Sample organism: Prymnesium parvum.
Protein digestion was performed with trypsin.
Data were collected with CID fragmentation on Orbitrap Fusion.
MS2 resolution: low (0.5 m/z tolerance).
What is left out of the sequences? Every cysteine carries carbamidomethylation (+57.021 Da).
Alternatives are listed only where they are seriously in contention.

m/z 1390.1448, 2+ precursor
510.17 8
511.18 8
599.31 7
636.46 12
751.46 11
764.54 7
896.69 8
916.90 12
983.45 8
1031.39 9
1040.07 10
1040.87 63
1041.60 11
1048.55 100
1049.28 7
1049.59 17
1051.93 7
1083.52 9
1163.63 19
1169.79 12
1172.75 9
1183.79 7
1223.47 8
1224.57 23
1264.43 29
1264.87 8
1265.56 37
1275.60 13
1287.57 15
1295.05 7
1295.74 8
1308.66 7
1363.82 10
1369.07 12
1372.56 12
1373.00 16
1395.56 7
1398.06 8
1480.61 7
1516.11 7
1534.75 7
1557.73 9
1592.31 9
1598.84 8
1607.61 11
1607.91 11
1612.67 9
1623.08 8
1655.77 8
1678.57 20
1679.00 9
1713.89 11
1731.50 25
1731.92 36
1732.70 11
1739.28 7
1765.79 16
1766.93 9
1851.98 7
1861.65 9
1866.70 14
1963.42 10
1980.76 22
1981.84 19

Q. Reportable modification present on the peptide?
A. No, none.

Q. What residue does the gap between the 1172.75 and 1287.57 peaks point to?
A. The gap equals 114.82 and corresponds to aspartate (D), which has a residue mass of 115.03.

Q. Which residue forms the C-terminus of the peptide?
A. Lysine, written K.

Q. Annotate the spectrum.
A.
ion	m/z
b6-H2O	510.17
b7	599.31
y5	636.46
y6	751.46
b10-NH3	896.69
y9-NH3	1031.39
y9	1048.55
b12-H2O	1083.52
y10	1163.63
b13	1172.75
y11	1264.43
b14	1287.57
y12	1363.82
b17-H2O	1598.84
y14	1607.91
y15	1678.57
b18-H2O	1713.89
b18	1731.92
y16	1765.79
y16 13C	1766.93
y17	1866.70
y18	1980.76
y18 13C	1981.84

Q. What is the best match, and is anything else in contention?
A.
  LGANTAALSNTSADEVTDPAEDLDNFK (0.99)

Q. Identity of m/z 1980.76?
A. The ion at m/z 1980.76 is y18, corresponding to the last 18 residues (NTSADEVTDPAEDLDNFK), charge 1+.

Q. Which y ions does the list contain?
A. y5, y6, y9, y10, y11, y12, y14, y15, y16, y17 and y18.